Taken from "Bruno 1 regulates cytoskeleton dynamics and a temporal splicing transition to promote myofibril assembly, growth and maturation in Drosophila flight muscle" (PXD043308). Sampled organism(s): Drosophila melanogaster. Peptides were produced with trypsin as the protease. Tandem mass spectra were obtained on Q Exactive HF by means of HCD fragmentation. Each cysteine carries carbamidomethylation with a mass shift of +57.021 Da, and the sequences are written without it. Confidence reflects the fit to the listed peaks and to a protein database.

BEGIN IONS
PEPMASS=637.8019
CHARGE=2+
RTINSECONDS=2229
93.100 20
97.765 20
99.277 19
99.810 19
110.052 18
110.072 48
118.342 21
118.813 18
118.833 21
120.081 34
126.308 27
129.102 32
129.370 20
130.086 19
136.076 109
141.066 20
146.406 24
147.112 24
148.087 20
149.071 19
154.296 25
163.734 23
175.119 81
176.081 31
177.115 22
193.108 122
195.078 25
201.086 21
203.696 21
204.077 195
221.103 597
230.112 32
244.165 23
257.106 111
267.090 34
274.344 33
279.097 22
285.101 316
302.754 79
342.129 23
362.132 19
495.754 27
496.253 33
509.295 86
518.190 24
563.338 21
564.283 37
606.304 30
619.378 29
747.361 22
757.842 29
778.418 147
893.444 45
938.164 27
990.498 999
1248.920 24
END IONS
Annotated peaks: immonium H (110.072), immonium F (120.081), y1 (175.119), b2-CH4SO (221.103), a2 (257.106), b2-H2O (267.090), b2 (285.101), y9^2 (495.754), y9^2 isotope (496.253), y10^2 (564.283), y7 (778.418), y8 (893.444), y9 (990.498)
Peptide: M(ox)HPDNTFGLAR
Probability: 0.99
Chemical formula: C54H83N17O17S
Calculated mass: 1273.5874 Da
Precursor mass error: +1.5 ppm
Matched intensity: 63%
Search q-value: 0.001
Protein: Mitochondrial import inner membrane translocase subunit TIM50-C (ttm50, Q9W4V8)
Protein's organism: Drosophila melanogaster
Neutral mass: 1273.589 Da
Residues the ladder does not order: N5-A10